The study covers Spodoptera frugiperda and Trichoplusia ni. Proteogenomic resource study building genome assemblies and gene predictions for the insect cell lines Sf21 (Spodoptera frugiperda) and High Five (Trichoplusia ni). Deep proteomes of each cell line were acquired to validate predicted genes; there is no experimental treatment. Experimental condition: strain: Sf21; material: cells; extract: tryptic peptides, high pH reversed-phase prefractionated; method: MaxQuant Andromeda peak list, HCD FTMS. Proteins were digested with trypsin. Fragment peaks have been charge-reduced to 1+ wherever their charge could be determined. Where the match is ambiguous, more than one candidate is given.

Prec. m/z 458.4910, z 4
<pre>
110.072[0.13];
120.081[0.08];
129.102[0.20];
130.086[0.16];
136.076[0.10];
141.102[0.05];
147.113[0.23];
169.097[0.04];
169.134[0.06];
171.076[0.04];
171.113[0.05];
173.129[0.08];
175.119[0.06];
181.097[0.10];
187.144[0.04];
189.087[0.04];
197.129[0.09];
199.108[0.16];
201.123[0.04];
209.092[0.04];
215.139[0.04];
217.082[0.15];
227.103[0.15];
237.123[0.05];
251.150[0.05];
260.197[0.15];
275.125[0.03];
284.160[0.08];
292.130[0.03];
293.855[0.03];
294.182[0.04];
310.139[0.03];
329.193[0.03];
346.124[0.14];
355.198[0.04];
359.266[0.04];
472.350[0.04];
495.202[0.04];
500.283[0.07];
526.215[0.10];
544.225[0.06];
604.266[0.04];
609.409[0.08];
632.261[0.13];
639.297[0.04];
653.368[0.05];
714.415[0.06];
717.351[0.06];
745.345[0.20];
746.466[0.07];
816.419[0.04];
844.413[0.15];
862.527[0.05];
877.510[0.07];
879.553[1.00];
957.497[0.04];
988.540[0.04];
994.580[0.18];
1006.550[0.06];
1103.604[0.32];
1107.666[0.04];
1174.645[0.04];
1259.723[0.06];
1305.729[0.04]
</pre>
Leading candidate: TDEPTIAPEMHHLVLK (99%)
Mods: none | Chemical formula: C81H131N21O25S | Calculated monoisotopic mass: 1829.9346 Da | Precursor mass error: +0.2 ppm | Intensity explained: 42% | Bonds covered: 13 of 15 | Neutral mass: 1829.935 Da | Residues whose order the peaks leave open: T1-D2, P4-T5
Peak labels: y1 +K (147.113) | y2 +L (260.197) | y3 +V (359.266) | y4 +L (472.350) | y5 +H (609.409) | y6 +H (746.466) | y7 +M (877.510) | y8 +E (1006.550) | y9 +P (1103.604) | y10 +A (1174.645) | b2 +TD (217.082) | b3 +E (346.124) | b5 +PT (544.225) | y1-H2O (129.102) | y1-NH3 (130.086) | y8-H2O (988.540) | b5-H2O (526.215) | b6-H2O (639.297) | a2 (189.087) | int(PEMH) (495.202) | int(PEMHH) (632.261) | int(PEMHHL) (745.345) | imm. H (110.072)